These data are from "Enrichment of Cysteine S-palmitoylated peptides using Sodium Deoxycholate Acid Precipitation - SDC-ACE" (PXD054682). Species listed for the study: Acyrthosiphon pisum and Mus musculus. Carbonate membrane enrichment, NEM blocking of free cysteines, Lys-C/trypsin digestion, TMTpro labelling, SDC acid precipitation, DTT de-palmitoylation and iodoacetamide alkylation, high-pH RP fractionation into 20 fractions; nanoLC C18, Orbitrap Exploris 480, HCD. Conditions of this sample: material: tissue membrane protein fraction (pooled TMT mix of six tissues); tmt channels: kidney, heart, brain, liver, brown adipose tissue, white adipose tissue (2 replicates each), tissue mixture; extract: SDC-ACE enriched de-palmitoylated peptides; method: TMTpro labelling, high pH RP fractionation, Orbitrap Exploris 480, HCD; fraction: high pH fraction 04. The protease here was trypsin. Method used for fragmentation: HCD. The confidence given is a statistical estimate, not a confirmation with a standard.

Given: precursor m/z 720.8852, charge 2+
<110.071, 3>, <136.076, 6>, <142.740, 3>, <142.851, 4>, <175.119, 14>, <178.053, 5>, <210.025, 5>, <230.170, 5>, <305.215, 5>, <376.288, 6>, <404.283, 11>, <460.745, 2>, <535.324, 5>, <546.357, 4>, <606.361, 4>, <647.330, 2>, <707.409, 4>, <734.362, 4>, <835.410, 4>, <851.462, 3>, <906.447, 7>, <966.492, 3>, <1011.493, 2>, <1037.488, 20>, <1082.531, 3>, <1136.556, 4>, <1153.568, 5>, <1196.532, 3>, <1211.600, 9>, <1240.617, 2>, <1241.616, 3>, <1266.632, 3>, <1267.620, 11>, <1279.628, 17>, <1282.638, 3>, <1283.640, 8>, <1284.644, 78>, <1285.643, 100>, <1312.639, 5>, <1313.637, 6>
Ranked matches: {"[TMTpro]-VMATSGC[Carbamidomethyl]AAIR": "near certain, 99%"}
Modifications: a TMTpro tag on the N-terminus and carbamidomethylation on C7 | Share of listed intensity explained: 26% | Cleavages seen: 10 of 10 | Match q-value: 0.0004 | Source protein: CLIP-associating protein 2 (Clasp2, Q8BRT1) | Protein positions: 198-208 | Protein's organism: Mus musculus | Order not fixed by the main ion series: none
Marked peaks: 175.119 [y1]; 647.330 [y6]; 734.362 [y7]; 835.410 [y8]; 906.447 [y9]; 1037.488 [y10]; 404.283 [b1]; 535.324 [b2]; 606.361 [b3]; 707.409 [b4]; 851.462 [b6]; 1011.493 [b7]; 1082.531 [b8]; 1153.568 [b9]; 376.288 [a1]; 305.215 [tag ion]